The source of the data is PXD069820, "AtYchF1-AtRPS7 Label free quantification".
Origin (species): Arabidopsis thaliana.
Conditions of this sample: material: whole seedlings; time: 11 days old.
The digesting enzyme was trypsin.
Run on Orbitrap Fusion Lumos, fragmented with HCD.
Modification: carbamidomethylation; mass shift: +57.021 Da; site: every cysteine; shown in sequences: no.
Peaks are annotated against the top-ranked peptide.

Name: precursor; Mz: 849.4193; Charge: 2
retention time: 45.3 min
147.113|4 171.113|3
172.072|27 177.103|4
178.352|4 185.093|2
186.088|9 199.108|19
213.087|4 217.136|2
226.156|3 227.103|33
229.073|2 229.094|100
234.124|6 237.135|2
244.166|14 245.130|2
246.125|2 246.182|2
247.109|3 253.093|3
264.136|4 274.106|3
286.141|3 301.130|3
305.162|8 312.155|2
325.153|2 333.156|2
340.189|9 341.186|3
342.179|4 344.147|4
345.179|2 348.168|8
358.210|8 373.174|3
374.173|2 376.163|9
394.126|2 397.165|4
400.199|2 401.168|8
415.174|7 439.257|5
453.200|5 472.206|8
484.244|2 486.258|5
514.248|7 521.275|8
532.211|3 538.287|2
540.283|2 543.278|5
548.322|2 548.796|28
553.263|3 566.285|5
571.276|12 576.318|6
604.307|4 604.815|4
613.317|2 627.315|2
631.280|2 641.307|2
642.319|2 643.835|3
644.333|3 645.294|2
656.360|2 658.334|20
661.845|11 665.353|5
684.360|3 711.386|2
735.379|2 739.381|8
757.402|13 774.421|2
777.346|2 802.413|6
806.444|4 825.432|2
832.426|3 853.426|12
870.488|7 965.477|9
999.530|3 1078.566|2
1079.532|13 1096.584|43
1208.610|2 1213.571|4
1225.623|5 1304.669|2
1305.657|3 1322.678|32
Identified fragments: 147.113 is y1+ +K, 244.166 is y2+ +P, 358.210 is y3+ +N, 521.275 is y4+ +Y, 658.334 is y5+ +H, 757.402 is y6+ +V, 870.488 is y7+ +I, 999.530 is y8+ +E, 1096.584 is y9+ +P, 548.796 is y9++, 1225.623 is y10+ +E, 613.317 is y10++, 1322.678 is y11+ +P, 661.845 is y11++, 735.379 is y12++ +F, 172.072 is b2+ +[+43.0058]-AG, 229.094 is b3+ +G, 376.163 is b4+ +F, 226.156 is y2-H2O+, 341.186 is y3-NH3+, 641.307 is y5-NH3+, 1078.566 is y9-H2O+, 540.283 is y9-NH3++, 1208.610 is y10-NH3+, 604.307 is y10-H2O++, 1304.669 is y11-H2O+, 1305.657 is y11-NH3+, 348.168 is a4+, 199.108 is int. PE-CO, 217.136 is int. FP-CO, 227.103 is int. PE, 237.135 is int. VH, 245.130 is int. FP, 301.130 is int. HY, 340.189 is int. PEI, 374.173 is int. FPE, 400.199 is int. VHY, 415.174 is int. HYN, 439.257 is int. PEIV, 453.200 is int. PEPE, 566.285 is int. PEPEI, 576.318 is int. PEIVH, 665.353 is int. PEPEIV, 739.381 is int. PEIVHY
Best match: [+43.0058]-AGGFPEPEIVHYNPK (high, 90%)
Modified residues: carbamylation on the N-terminus; Formula: C78H112N20O23; Precursor error: +1.8 ppm; Explained intensity: 68%; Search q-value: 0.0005; Residues the ladder does not order: A1-G2